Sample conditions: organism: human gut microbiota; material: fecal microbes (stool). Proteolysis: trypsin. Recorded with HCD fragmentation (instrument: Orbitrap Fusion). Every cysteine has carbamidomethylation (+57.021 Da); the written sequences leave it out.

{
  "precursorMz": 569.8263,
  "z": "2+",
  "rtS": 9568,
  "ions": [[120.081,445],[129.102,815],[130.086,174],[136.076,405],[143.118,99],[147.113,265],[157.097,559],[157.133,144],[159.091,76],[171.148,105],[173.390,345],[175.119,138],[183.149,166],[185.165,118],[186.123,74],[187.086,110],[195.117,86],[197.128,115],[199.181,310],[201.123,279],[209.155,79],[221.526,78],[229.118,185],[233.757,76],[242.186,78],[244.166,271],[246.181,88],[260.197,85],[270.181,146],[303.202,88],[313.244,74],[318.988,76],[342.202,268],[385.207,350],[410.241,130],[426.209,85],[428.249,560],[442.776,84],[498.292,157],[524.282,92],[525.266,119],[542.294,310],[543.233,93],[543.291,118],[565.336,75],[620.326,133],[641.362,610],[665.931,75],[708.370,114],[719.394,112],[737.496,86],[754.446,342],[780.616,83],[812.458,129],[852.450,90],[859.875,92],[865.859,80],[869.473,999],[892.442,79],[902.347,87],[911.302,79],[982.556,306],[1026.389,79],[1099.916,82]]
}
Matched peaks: y1 147.113, y2 244.166, y4 428.249, y5 542.294, y6 641.362, y7 754.446, y8 869.473, y9 982.556, b1 157.097, b2 270.181, b3 385.207, b4 498.292, y1-NH3 130.086, y4-H2O 410.241, y5-H2O 524.282, y5-NH3 525.266, y8-NH3 852.450, a1 129.102, a2 242.186, int ID-CO 201.123, int ID 229.118, int IDI 342.202
Peptide matches:
1. [Carbamyl]-LIDIVNPSPK - 90%
Chemical formula: C51H87N13O16
Theoretical neutral mass: 1137.6394 Da
Matched intensity: 58%
Precursor neutral mass: 1137.638 Da